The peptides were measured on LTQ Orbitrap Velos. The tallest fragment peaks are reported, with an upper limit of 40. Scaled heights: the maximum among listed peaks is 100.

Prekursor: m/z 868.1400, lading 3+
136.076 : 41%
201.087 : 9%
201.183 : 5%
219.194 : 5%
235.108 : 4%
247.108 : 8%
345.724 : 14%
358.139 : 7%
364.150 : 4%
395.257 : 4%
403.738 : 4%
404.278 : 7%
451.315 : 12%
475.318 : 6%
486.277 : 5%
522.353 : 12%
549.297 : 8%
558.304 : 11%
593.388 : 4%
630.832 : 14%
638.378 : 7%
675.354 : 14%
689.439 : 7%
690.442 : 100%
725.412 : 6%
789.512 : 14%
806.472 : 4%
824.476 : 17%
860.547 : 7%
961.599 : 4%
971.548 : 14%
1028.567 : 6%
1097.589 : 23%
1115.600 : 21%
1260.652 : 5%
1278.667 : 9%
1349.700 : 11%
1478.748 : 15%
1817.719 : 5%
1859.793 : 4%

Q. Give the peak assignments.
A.
mz,ion
451.315,y1 +K[iTRAQ8plex]
522.353,y2 +A
593.388,y3 +A
690.442,y4 +P
345.724,y4++
789.512,y5 +V
395.257,y5++
860.547,y6 +A
961.599,y7 +T
404.278,b1 +[iTRAQ8plex]-V
475.318,b2 +A
638.378,b3 +Y
725.412,b4 +S
824.476,b5 +V
971.548,b6 +F
1028.567,b7 +G
1115.600,b8 +S
1278.667,b9 +Y
1349.700,b10 +A
1478.748,b11 +E
806.472,b5-H2O
1097.589,b8-H2O
1260.652,b9-H2O
201.087,internal AE
235.108,internal AY
364.150,internal YAE
136.076,immonium Y

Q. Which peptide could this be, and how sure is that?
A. [iTRAQ8plex]-VAYSVFGSYAEYTAVPAAK[iTRAQ8plex] - 99%